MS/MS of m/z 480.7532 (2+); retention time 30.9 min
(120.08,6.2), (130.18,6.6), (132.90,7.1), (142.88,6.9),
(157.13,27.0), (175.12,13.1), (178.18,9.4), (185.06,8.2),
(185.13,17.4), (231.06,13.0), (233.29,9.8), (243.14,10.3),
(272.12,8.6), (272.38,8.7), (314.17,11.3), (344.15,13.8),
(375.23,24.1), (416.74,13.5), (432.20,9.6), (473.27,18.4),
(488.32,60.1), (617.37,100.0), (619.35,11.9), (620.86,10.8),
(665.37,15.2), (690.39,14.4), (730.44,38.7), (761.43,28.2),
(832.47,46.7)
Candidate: DDIELSIR
Est. probability: 99%
Modified residues: none; Formula: C40H69N11O16; Precursor error: -0.5 ppm; Matched intensity: 48%; Cleavages seen: 5 of 7; Organism: Ferrimicrobium acidiphilum; Measured neutral mass: 959.492 Da; Termini: one end was not made by the enzyme
Fragment annotation: [(617.37, "y5"), (488.32, "y4"), (730.44, "y6"), (375.23, "y3"), (344.15, "b3"), (175.12, "y1"), (231.06, "b2"), (243.14, "internal IE")]

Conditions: In terms of species, the sample is from Ferrimicrobium acidiphilum DSM 19497. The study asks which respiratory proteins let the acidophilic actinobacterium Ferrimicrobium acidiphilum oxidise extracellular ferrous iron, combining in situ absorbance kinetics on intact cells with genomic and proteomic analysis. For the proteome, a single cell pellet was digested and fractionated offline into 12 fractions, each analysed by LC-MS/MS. Experimental condition: strain: DSM 19497; material: cells. Proteolysis: trypsin. These are HCD spectra acquired on Orbitrap Fusion.